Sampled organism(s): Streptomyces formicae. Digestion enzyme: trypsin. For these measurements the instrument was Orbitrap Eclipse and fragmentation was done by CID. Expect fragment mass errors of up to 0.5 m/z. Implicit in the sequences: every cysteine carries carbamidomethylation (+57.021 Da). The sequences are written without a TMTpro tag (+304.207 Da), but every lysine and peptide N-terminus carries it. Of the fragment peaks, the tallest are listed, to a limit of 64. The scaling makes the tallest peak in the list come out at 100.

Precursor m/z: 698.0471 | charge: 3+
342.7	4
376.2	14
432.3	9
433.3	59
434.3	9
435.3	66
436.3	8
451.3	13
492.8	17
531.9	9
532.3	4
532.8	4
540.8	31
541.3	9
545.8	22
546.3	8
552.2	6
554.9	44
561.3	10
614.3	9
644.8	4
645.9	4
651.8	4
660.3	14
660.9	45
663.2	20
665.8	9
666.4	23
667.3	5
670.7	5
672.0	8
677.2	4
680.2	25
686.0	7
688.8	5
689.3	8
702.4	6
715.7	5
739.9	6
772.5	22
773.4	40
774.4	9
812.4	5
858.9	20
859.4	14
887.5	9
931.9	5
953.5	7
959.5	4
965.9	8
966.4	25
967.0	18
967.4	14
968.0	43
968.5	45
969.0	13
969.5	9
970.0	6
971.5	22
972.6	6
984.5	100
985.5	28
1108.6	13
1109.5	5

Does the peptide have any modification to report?
The answer is no.

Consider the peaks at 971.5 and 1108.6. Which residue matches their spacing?
The residue matching the gap of 137.1 is histidine (H), residue mass 137.1.

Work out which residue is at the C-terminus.
Lysine (K)

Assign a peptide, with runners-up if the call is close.
APTQAPTHPDASYK [confident, 99%]

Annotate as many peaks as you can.
451.3: y1 | 614.3: y2 | 772.5: y4 | 887.5: y5 | 984.5: y6 | 492.8: y6²⁺ | 561.3: y7²⁺ | 660.3: y9²⁺ | 540.8: y12³⁺ | 858.9: y13²⁺ | 376.2: b1 | 702.4: b4 | 773.4: b5 | 971.5: b7 | 1108.6: b8 | 554.9: b8²⁺ | 660.9: b10²⁺ | 739.9: b12²⁺ | 433.3: y1-H2O | 966.4: y6-H2O | 552.2: y7-H2O²⁺ | 953.5: b7-H2O | 545.8: b8-H2O²⁺ | 812.4: b13-H2O²⁺ | 774.4: b5+i | 972.6: b7+i | 985.5: y6+i | 1109.5: b8+i